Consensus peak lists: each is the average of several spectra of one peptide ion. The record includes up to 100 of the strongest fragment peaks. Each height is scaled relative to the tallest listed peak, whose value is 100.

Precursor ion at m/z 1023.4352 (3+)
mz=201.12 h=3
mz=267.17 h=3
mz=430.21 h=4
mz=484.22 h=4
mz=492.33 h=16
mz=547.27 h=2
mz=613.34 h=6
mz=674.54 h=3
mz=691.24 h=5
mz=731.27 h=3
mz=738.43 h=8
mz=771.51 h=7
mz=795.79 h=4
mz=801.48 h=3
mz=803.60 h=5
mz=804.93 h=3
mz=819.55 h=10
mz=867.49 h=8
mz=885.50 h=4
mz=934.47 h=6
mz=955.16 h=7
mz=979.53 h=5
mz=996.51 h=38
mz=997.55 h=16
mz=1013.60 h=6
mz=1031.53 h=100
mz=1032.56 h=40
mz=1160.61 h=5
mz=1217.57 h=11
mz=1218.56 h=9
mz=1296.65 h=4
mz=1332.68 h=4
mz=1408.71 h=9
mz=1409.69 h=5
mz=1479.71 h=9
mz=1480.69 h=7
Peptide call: MQVIEHEEPEDAAEENGEPDQQASEEK, probability 0.99
Chemical formula: C124H190N34O55S
Share of listed intensity explained: 84%
Cleavages seen: 14 of 26
Residues whose order the peaks leave open: M1-H6, E10-A12, E15-N16, Q21-A23, E25-K27
Peak identities:
492.33: y4+
819.55: y7+
934.47: y8+
1031.53: y9+
1160.61: y10+
1217.57: y11+
738.43: b6+
867.49: b7+
996.51: b8+
547.27: b9++
1408.71: b12+
1479.71: b13+
804.93: b14++
955.16: b17++
1332.68: b24++
801.48: y7-H2O+
1013.60: y9-H2O+
997.55: b8+ isotope
1032.56: y9+ isotope
1218.56: y11+ isotope
1409.69: b12+ isotope
1480.69: b13+ isotope

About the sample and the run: Taxonomy: Zea mays. Fragmentation: HCD. Expect fragment mass errors of up to 0.5 m/z.